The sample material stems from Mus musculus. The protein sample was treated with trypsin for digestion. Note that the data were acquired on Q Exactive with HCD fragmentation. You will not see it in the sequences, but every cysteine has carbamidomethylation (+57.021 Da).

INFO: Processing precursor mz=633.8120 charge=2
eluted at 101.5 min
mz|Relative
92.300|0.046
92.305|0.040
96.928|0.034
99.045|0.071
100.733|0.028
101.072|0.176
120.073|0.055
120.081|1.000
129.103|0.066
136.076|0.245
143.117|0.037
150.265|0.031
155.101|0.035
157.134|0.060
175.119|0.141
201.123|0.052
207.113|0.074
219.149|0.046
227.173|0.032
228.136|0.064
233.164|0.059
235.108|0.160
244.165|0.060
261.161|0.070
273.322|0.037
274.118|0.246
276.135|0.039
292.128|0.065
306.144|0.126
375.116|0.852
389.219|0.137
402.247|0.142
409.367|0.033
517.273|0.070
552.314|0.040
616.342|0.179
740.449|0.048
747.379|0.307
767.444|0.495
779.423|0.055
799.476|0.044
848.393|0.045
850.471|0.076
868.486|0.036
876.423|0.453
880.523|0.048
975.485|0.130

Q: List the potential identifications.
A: GSFVEMVDNLR
Confidence in the match: 99%

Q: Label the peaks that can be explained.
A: immonium F 120.081, y7 876.423, y6 747.379, b3-H2O 274.118, y5 616.342, SF internal 235.108, y3 402.247, y1 175.119, y8 975.485, SF-CO internal 207.113, y4 517.273, b3 292.128, NL internal 228.136

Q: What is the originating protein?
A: Beta-secretase 1 (Bace1, P56818), residues 58 to 68.

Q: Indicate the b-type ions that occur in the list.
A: b3.